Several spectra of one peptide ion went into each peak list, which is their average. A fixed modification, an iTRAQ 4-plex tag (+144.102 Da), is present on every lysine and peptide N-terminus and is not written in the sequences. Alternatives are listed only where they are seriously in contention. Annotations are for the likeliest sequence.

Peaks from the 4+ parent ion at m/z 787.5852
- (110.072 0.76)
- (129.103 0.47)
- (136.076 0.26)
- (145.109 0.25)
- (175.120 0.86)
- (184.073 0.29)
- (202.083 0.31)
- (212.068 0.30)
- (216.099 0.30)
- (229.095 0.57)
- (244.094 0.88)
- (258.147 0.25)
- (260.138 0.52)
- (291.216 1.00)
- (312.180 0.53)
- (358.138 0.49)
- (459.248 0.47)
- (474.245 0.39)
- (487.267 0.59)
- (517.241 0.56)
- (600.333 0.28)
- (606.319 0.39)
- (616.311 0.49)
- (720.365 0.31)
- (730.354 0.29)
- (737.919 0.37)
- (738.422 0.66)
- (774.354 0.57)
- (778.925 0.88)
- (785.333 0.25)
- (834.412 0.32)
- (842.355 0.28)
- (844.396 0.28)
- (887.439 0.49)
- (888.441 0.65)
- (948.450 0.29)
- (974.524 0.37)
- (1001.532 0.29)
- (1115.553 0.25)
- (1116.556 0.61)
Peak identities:
175.12 y1 +R
312.18 y2 +H
459.25 y3 +F
606.32 y4 +F
720.37 y5 +N
834.41 y6 +N
948.45 y7 +N
517.24 b3 +EEN
616.31 b4 +V
730.35 b5 +N
844.40 b6 +N
785.33 b12^2
842.36 b13^2 +N
110.07 immonium H
145.11 tag ion
Proposed peptides:
#1 EENVNNMDHNNNNNSNSNNNNFFHR (0.99)
Modifications: only the fixed ones
Matched intensity: 34%
Bonds covered: 13 of 24
Residues whose order the peaks leave open: E1-N3, M7-N12, N14-N18

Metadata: Sample organism: Plasmodium falciparum. How were the ions fragmented? By HCD.